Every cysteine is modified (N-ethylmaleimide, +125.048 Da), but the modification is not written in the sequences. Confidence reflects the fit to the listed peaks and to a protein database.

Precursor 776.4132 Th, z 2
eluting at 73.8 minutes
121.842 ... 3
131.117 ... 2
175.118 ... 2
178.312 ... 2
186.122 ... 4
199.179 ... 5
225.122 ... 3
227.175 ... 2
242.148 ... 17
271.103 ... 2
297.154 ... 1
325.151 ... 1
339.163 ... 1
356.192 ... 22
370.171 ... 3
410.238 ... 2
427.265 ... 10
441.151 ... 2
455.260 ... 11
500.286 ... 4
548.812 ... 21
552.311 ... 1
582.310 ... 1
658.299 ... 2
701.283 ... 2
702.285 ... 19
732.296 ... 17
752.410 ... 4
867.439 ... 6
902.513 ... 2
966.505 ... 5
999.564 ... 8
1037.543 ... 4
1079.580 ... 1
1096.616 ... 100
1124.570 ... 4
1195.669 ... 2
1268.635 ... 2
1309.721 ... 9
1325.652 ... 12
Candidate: ILGGSSAVN[Deamidated]GLYMIR
Reliability: secure, 99%
Molecular formula: C68H114N18O21S | Error: -0.5 ppm | Stretches of unproven order: G4-S5, G10-L11, Y12-I14
Marked peaks:
- 1325.652: y13
- 867.439: y7
- 199.179: a2
- 966.505: y8
- 752.410: y6
- 1037.543: y9
- 1124.570: y10
- 410.238: b5-H2O
- 227.175: b2
- 1268.635: y12
- 175.118: y1
- 582.310: y4

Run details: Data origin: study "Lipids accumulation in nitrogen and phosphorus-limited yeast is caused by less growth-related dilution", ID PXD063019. Organisms in this study: Yarrowia lipolytica and Rhodotorula toruloides. Cryomilled cells lysed in SDS, reduced, NEM-alkylated, methanol-chloroform precipitated, UPS2 spiked, LysC/trypsin digested, medium-pH reverse-phase fractionated into 24 fractions; label-free DDA on nLC-1200 with Orbitrap Fusion Lumos, 90-min gradient. Recorded for this sample: strain: IFO0880; material: cells; method: label-free data-dependent acquisition, Orbitrap Fusion Lumos. Protease for the digest: trypsin. Fragment ions were generated by HCD.